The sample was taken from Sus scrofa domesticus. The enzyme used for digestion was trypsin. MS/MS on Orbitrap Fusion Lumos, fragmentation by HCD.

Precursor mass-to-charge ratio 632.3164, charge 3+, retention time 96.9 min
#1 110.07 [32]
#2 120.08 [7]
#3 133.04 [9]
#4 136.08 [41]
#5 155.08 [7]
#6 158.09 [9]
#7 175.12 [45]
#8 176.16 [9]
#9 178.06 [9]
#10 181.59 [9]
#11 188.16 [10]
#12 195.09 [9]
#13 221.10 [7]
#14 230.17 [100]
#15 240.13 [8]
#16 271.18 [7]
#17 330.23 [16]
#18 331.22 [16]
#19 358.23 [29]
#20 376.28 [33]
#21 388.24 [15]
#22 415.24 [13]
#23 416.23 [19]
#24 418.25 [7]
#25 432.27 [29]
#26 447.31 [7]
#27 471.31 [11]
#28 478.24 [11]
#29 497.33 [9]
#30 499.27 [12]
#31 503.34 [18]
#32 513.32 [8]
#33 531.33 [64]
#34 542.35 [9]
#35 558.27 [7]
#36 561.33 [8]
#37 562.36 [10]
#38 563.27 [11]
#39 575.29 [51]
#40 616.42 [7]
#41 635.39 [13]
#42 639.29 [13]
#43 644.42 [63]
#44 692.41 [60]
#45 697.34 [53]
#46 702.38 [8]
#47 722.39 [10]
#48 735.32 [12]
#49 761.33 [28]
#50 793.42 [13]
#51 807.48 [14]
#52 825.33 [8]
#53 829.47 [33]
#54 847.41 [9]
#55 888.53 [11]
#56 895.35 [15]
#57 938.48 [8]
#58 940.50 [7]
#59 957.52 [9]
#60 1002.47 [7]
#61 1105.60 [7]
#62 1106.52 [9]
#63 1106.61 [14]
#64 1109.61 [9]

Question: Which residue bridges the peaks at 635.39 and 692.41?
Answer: Between the peaks lies a gap of 57.02, matching glycine (G), for which the residue mass is 57.02.

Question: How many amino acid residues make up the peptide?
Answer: Residues: 14.

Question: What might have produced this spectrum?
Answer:
1. (+229.16)-GEM(+15.99)M(+15.99)DLQHGSLFLR, probability 99%

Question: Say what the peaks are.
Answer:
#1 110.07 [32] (imm(H))
#2 120.08 [7] (imm(F))
#3 133.04 [9] (?)
#4 136.08 [41] (?)
#5 155.08 [7] (?)
#6 158.09 [9] (y1-NH3)
#7 175.12 [45] (y1)
#8 176.16 [9] (?)
#9 178.06 [9] (?)
#10 181.59 [9] (?)
#11 188.16 [10] (?)
#12 195.09 [9] (?)
#13 221.10 [7] (?)
#14 230.17 [100] (cleaved tag)
#15 240.13 [8] (?)
#16 271.18 [7] (y2-NH3)
#17 330.23 [16] (?)
#18 331.22 [16] (?)
#19 358.23 [29] (?)
#20 376.28 [33] (?)
#21 388.24 [15] (a2)
#22 415.24 [13] (y7 2+)
#23 416.23 [19] (b2)
#24 418.25 [7] (y3-NH3)
#25 432.27 [29] (?)
#26 447.31 [7] (?)
#27 471.31 [11] (?)
#28 478.24 [11] (?)
#29 497.33 [9] (?)
#30 499.27 [12] (b3-CH4SO)
#31 503.34 [18] (?)
#32 513.32 [8] (?)
#33 531.33 [64] (y4-NH3)
#34 542.35 [9] (?)
#35 558.27 [7] (?)
#36 561.33 [8] (?)
#37 562.36 [10] (?)
#38 563.27 [11] (b3)
#39 575.29 [51] (?)
#40 616.42 [7] (?)
#41 635.39 [13] (y5)
#42 639.29 [13] (?)
#43 644.42 [63] (?)
#44 692.41 [60] (y6)
#45 697.34 [53] (?)
#46 702.38 [8] (?)
#47 722.39 [10] (?)
#48 735.32 [12] (?)
#49 761.33 [28] (b5-CH4SO)
#50 793.42 [13] (?)
#51 807.48 [14] (?)
#52 825.33 [8] (b5)
#53 829.47 [33] (y7)
#54 847.41 [9] (?)
#55 888.53 [11] (?)
#56 895.35 [15] (?)
#57 938.48 [8] (?)
#58 940.50 [7] (y8-NH3)
#59 957.52 [9] (y8)
#60 1002.47 [7] (b7-CH4SO)
#61 1105.60 [7] (?)
#62 1106.52 [9] (?)
#63 1106.61 [14] (?)
#64 1109.61 [9] (?)

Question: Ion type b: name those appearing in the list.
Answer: b2, b3 and b5.

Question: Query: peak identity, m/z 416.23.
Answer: That's b2 at m/z 416.23, in other words the first 2 residues (GE), charge 1+.

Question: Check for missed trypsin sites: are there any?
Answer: No missed sites.

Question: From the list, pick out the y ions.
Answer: y1, y5, y6, y7 and y8.